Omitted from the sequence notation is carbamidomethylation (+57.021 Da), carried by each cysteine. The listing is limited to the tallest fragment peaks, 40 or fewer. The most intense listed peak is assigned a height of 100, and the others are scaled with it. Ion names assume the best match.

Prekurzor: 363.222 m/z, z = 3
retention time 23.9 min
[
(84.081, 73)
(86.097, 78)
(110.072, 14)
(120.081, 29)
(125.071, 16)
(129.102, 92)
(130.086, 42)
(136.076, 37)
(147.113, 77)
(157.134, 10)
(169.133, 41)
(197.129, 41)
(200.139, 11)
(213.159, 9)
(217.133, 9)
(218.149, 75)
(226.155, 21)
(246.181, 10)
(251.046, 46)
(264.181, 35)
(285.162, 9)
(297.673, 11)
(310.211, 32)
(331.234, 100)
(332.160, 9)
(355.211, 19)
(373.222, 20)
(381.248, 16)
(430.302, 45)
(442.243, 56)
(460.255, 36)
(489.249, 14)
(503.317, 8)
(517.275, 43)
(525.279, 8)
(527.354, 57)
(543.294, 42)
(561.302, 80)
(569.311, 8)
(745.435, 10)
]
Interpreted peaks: 147.113 is y1, 218.149 is y2, 331.234 is y3, 430.302 is y4, 527.354 is y5, 264.181 is y5^2, 226.155 is b2, 373.222 is b3, 460.255 is b4, 561.302 is b5, 129.102 is y1-18, 130.086 is y1-17, 200.139 is y2-18, 355.211 is b3-18, 442.243 is b4-18, 543.294 is b5-18, 169.133 is int(PV-28), 197.129 is int(PV), 213.159 is int(VL), 310.211 is int(PVL), 332.160 is int(PFS), 381.248 is int(PVLA), 84.081 is imm. K-17, 86.097 is imm. L/I, 120.081 is imm. F
Interpretation: KPFSTPVLAK, 99%
Source protein: Mitogen-activated protein kinase (SMACR_09127, A0A8S8ZEY7)
Measured neutral mass: 1086.644 Da
Termini: one end was not made by the enzyme
Residues the ladder does not order: K1-P2

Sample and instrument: Organism of origin: Sordaria macrospora. Conditions of this sample: strain: R19027 (wild type); genotype: wild type; genome: PRJNA391581; material: mycelium; time: 7 days; medium: BMM liquid medium; method: trypsin digestion, pH 8. The digestion used trypsin.